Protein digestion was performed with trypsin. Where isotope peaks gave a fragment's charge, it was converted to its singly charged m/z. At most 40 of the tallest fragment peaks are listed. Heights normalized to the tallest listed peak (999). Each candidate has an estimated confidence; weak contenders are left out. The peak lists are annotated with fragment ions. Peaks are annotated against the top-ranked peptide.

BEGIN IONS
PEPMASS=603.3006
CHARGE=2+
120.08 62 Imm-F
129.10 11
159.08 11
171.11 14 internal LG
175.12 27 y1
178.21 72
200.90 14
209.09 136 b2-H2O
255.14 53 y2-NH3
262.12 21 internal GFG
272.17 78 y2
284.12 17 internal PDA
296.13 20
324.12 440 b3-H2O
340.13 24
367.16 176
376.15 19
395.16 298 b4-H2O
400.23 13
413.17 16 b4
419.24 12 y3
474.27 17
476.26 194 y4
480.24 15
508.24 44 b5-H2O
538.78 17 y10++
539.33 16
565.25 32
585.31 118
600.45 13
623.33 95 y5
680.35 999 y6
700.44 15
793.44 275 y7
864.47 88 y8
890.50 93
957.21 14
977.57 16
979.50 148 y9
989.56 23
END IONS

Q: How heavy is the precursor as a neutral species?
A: Applying (m/z − 1.00728) × 2 yields 1204.587 Da.

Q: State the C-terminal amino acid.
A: The residue is arginine (R).

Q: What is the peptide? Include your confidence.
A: EPDALGFGFPR (0.99)

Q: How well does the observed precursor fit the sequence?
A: That is an error of -0.8 ppm, since the calculated m/z is 603.3011.

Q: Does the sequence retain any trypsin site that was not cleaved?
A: Missed cleavages: none.

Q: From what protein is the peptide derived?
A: TNF receptor-associated factor 4 isoform X1 (LOC118267022, A0A9R0EIA8, Spodoptera frugiperda), residues 425 to 435 (shared; other genes: 2).

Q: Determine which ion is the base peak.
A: That peak, m/z 680.35, is y6: the last 6 residues (GFGFPR), charge 1+.